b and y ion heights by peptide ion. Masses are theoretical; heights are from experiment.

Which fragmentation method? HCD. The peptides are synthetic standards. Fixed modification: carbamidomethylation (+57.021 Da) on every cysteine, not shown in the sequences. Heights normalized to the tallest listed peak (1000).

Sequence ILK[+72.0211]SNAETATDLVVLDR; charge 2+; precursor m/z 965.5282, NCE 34
(175.119 1000) y1+
(227.175 212) b2+
(290.146 167) y2+
(403.230 245) y3+
(427.292 395) b3+
(502.298 339) y4+
(714.451 379) y6+
(829.478 190) y7+
(930.525 245) y8+
(1001.563 312) y9+
(1102.610 686) y10+
(1231.653 497) y11+
(1302.690 486) y12+
(1416.733 236) y13+
(1503.765 880) y14+

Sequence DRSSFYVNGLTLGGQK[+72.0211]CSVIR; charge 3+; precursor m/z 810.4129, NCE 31
(175.119 979) y1+
(288.203 418) y2+
(317.671 4) y5++
(359.167 3) b3+
(378.669 6) b6++
(387.271 154) y3+
(428.203 86) b7++
(446.199 35) b4+
(474.303 524) y4+
(485.225 149) b8++
(510.269 98) y8++
(513.736 775) b9++
(538.779 29) y9++
(570.278 78) b10++
(593.268 283) b5+
(620.801 311) b11++
(705.854 40) b13++
(756.331 1000) b6+
(798.394 121) b15++
(855.400 764) b7+
(898.452 84) b16++
(962.509 26) y7+
(969.442 542) b8+
(1019.530 293) y8+
(1026.464 915) b9+
(1076.552 861) y9+
(1128.060 13) b20++
(1139.548 462) b10+
(1157.602 16) y20++
(1240.596 338) b11+
(1353.680 109) b12+
(1410.701 89) b13+
(1460.789 16) y13+
(1467.723 37) b14+
(1595.781 70) b15+

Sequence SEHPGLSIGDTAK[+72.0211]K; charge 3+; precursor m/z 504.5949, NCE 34
(147.113 238) y1+
(217.082 52) b2+
(260.160 49) y4++
(347.229 451) y2+
(354.141 544) b3+
(354.669 93) b7++
(411.211 17) b8++
(418.266 327) y3+
(508.215 121) b5+
(519.314 430) y4+
(621.299 257) b6+
(634.341 226) y5+
(691.362 1000) y6+
(708.331 680) b7+
(804.446 56) y7+
(821.415 37) b8+
(878.437 36) b9+
(891.478 26) y8+
(993.464 27) b10+

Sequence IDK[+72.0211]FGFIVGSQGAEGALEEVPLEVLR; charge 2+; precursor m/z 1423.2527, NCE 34
(175.119 305) y1+
(229.118 91) b2+
(288.203 111) y2+
(387.271 164) y3+
(429.234 308) b3+
(633.324 140) b5+
(726.451 1000) y6+
(780.393 152) b6+
(825.519 330) y7+
(954.562 186) y8+
(1083.604 160) y9+
(1196.688 176) y10+
(1267.726 126) y11+
(1324.747 317) y12+
(1453.790 167) y13+
(1581.848 266) y15+
(1796.939 147) y17+
(1853.960 482) y18+
(1953.029 227) y19+

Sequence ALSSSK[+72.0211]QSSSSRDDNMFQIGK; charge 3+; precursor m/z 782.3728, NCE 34
(147.113 370) y1+
(185.128 777) b2+
(204.134 771) y2+
(272.160 355) b3+
(317.218 629) y3+
(359.193 82) b4+
(445.277 207) y4+
(592.345 176) y5+
(699.328 59) y12++
(742.844 96) y13++
(786.360 601) y14++
(837.429 120) y7+
(850.389 632) y15++
(950.447 344) y16++
(952.456 67) y8+
(993.963 327) y17++
(1037.479 424) y18++
(1080.995 1000) y19++
(1571.712 111) y14+

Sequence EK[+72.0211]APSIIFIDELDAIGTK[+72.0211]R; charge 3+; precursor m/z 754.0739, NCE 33
(175.119 202) y1+
(330.166 114) b2+
(375.235 88) y2+
(401.203 173) b3+
(406.232 140) b7++
(476.283 219) y3+
(479.766 142) b8++
(533.304 1000) y4+
(536.308 71) b9++
(585.288 44) b5+
(646.388 440) y5+
(658.343 21) b11++
(698.372 320) b6+
(717.425 472) y6+
(811.456 566) b7+
(832.452 692) y7+
(945.536 283) y8+
(958.524 178) b8+
(1071.609 54) b9+
(1074.579 160) y9+
(1189.606 456) y10+
(1302.690 98) y11+
(1315.678 32) b11+
(1449.758 61) y12+

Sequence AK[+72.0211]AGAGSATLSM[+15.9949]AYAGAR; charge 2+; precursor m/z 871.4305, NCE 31
(175.119 114) y1+
(246.156 40) y2+
(272.160 1000) b2+
(303.178 153) y3+
(343.198 464) b3+
(374.215 198) y4+
(400.219 189) b4+
(471.256 135) b5+
(478.237 3) y9++
(528.278 54) b6+
(537.278 82) y5+
(608.315 112) y6+
(615.310 43) b7+
(636.306 1) y13++
(671.825 2) y14++
(686.347 14) b8+
(735.854 18) y16++
(755.350 62) y7+
(787.394 20) b9+
(835.912 5) y17++
(842.383 307) y8+
(900.479 6) b10+
(955.467 161) y9+
(987.511 5) b11+
(1056.514 264) y10+
(1127.551 151) y11+
(1134.546 3) b12+
(1205.583 3) b13+
(1214.583 99) y12+
(1271.605 295) y13+
(1342.642 55) y14+
(1399.663 209) y15+
(1439.683 7) b15+
(1470.701 210) y16+
(1496.705 1) b16+

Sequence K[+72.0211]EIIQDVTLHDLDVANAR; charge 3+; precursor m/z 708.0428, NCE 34
(175.119 377) y1+
(246.156 36) y2+
(330.166 1000) b2+
(360.199 40) y3+
(400.213 19) b6++
(431.236 123) y4+
(443.250 576) b3+
(505.754 334) y9++
(530.305 477) y5+
(556.334 48) b4+
(562.296 65) y10++
(612.820 109) y11++
(645.331 226) y6+
(662.354 161) y12++
(719.868 183) y13++
(758.416 373) y7+
(783.897 275) y14++
(799.420 52) b6+
(840.439 378) y15++
(873.442 692) y8+
(896.981 318) y16++
(961.503 91) y17++
(1010.501 989) y9+
(1123.585 343) y10+
(1224.633 519) y11+
(1323.702 111) y12+
(1438.729 171) y13+
(1566.787 76) y14+

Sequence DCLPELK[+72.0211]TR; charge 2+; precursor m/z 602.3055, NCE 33
(175.119 54) y1+
(276.167 22) y2+
(408.235 139) y6++
(464.777 9) y7++
(476.283 34) y3+
(589.367 104) y4+
(718.409 66) y5+
(815.462 1000) y6+
(928.546 115) y7+